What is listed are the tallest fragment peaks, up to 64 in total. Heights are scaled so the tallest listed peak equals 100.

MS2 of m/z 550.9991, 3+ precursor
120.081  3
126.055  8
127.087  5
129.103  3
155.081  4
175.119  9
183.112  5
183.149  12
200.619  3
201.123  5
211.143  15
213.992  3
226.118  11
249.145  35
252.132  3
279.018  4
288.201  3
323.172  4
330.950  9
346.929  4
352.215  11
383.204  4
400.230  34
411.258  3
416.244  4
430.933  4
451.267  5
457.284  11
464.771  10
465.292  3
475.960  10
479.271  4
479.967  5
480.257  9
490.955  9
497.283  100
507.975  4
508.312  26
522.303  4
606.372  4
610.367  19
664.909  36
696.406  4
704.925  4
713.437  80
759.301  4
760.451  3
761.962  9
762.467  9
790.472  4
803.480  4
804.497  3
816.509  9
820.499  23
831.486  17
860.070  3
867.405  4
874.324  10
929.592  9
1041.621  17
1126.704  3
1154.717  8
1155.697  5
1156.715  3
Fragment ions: y(1)+ at 175.119; y(4)+ at 400.230; y(4)++ at 200.619; y(5)+ at 497.283; y(5)++ at 249.145; y(6)+ at 610.367; y(8)+ at 820.499; y(13)++ at 664.909; y(14)++ at 713.437; y(14)+++ at 475.960; y(15)++ at 761.962; y(15)+++ at 508.312; y(16)++ at 790.472; b(3)+ at 226.118; b(4)+ at 323.172; b(8)+ at 760.451; b(9)+ at 831.486; b(9)++ at 416.244; b(10)++ at 464.771; b(11)+ at 1041.621; y(4)-NH3+ at 383.204; y(5)-NH3+ at 480.257; y(8)-NH3+ at 803.480; y(14)-NH3++ at 704.925; int GP-CO at 127.087; int GP at 155.081; int PL-CO at 183.149; int PL at 211.143; int GPP at 252.132; int PPLRAA at 606.372; y(15)++ 13C at 762.467
Potential peptides:
- AGPPPLRAAPLLPPGAR 99%
Modifications: none
Elemental formula: C76H127N23O18
Theoretical neutral mass: 1649.9729 Da
Share of listed intensity explained: 75%
Bond coverage: 11 of 16
Protein's organism: Homo sapiens
Precursor neutral mass: 1649.975 Da

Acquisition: Derived from Homo sapiens. The peptides result from digestion with trypsin. The fragmentation method was HCD.